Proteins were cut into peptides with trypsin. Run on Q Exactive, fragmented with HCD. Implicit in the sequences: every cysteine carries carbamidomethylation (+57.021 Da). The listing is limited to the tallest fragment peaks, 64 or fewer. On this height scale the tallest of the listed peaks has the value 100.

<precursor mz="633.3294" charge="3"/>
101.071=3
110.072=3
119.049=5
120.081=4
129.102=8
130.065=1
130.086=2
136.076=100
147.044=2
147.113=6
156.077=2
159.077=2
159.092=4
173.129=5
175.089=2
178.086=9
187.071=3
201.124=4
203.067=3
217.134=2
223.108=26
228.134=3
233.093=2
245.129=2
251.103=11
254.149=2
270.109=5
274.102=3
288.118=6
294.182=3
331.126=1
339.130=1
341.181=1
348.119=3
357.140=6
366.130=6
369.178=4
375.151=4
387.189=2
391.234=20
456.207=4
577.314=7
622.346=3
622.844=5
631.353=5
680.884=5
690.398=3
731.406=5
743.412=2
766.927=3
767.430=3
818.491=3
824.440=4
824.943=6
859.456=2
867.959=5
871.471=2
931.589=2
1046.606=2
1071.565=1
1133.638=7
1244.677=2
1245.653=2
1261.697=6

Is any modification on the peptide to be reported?
The answer is no.

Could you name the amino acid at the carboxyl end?
K, that is, lysine.

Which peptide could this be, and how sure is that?
YSDATVQSDIKLWPFK
Confidence: 0.99
Alternatives: none

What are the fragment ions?
immonium Q (101.071) | immonium F (120.081) | y1-H2O+ (129.102) | y1-NH3+ (130.086) | immonium Y (136.076) | y1+ (147.113) | int. DA-CO (159.077) | immonium W (159.092) | int. TV-CO (173.129) | int. DA (187.071) | int. TV (201.124) | int. SD (203.067) | int. PF-CO (217.134) | a2+ (223.108) | int. VQ (228.134) | b2-H2O+ (233.093) | int. PF (245.129) | b2+ (251.103) | int. DAT-H2O (270.109) | int. SDA (274.102) | int. DAT (288.118) | y2+ (294.182) | int. QSD (331.126) | b3-H2O+ (348.119) | b3+ (366.130) | int. SDAT (375.151) | int. DATV (387.189) | y3+ (391.234) | y4+ (577.314) | y10-H2O++ (622.346) | y10-NH3++ (622.844) | y10++ (631.353) | y11++ (680.884) | y5+ (690.398) | y12++ (731.406) | y13++ (766.927) | y13++ M+1 (767.430) | y6+ (818.491) | y14++ (824.440) | y14++ M+1 (824.943) | y15++ (867.959) | y8+ (1046.606) | y9+ (1133.638) | y10-NH3+ (1244.677) | y10+ (1261.697)

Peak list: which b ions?
b2 and b3.

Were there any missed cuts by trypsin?
Cleavage was missed after K11, for a total of 1.